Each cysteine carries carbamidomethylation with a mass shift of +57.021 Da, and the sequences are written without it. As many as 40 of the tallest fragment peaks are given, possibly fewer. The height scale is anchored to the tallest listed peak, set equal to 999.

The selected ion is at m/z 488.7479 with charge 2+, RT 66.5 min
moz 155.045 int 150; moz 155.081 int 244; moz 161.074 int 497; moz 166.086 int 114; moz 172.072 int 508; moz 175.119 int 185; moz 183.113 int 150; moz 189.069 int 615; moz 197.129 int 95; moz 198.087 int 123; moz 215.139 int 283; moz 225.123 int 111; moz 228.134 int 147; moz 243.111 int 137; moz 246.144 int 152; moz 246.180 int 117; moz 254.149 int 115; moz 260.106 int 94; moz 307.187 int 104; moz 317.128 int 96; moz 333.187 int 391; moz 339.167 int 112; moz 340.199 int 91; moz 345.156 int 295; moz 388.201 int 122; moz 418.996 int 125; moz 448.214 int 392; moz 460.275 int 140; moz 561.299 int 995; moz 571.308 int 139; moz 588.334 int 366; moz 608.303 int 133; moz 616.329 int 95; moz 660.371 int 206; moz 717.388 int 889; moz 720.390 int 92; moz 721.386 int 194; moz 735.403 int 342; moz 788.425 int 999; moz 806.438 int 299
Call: GMAGVLDSAR 99%
Mods: none
Chemical formula: C39H69N13O14S
Theoretical neutral mass: 975.4808 Da
Explained intensity: 53%
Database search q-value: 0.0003
Precursor neutral mass: 975.481 Da
Cleavage: one end was not made by the enzyme
Order not fixed by the main ion series: G1-M2, S8-A9
Identified fragments:
m/z 175.119: y1 +R
m/z 333.187: y3 +SA
m/z 448.214: y4 +D
m/z 561.299: y5 +L
m/z 660.371: y6 +V
m/z 717.388: y7 +G
m/z 788.425: y8 +A
m/z 189.069: b2 +GM
m/z 260.106: b3 +A
m/z 317.128: b4 +G
m/z 161.074: a2
m/z 228.134: int AGV

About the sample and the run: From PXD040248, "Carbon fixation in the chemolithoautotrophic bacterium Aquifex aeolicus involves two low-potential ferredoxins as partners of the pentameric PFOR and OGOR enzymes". This one is from Aquifex aeolicus. Conditions of this sample: strain: VF5; material: cells; medium: SME mineral medium with thiosulfate under H2/CO2; time: late exponential phase; extract: total protein extract (5% SDS), S-Trap digestion. The proteins underwent trypsin digestion. Spectra from Q Exactive, fragmentation method HCD.